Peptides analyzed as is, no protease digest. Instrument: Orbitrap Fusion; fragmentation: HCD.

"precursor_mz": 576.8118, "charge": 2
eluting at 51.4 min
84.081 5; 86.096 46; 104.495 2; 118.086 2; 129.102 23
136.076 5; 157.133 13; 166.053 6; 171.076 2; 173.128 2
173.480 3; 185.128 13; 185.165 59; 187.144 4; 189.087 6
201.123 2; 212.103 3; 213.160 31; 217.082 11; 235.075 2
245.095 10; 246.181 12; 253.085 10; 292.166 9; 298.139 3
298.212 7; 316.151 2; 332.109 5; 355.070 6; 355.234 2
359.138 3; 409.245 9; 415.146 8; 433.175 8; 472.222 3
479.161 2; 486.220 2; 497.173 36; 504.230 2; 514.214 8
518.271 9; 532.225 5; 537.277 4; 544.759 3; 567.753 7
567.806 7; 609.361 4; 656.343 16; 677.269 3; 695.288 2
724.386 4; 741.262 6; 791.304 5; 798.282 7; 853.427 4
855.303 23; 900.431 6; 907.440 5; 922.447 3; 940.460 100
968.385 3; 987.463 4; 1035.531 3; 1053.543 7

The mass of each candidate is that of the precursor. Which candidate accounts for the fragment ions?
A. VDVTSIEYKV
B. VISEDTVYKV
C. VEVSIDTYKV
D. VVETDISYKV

The peptide is VISEDTVYKV (B). The b and y ions that match come to 7 for A, 12 for B, 7 for C and 9 for D.

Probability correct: 0.99
What each peak is: 940.460 = y8, 185.165 = a2, 86.096 = imm(L/I), 213.160 = b2, 246.181 = y2, 217.082 = internal SE, 409.245 = y3, 518.271 = b9^2+, 292.166 = internal YK, 1053.543 = y9, 567.806 = p-18^2+, 189.087 = internal SE-28, 907.440 = b8, 136.076 = imm(Y), 332.109 = internal SED, 84.081 = imm(K-17), 724.386 = y6, 853.427 = y7, 609.361 = y5, 298.139 = internal DTV-18, 922.447 = y8-18, 1035.531 = b9, 201.123 = internal IS, 316.151 = internal DTV, 118.086 = y1, 173.128 = internal IS-28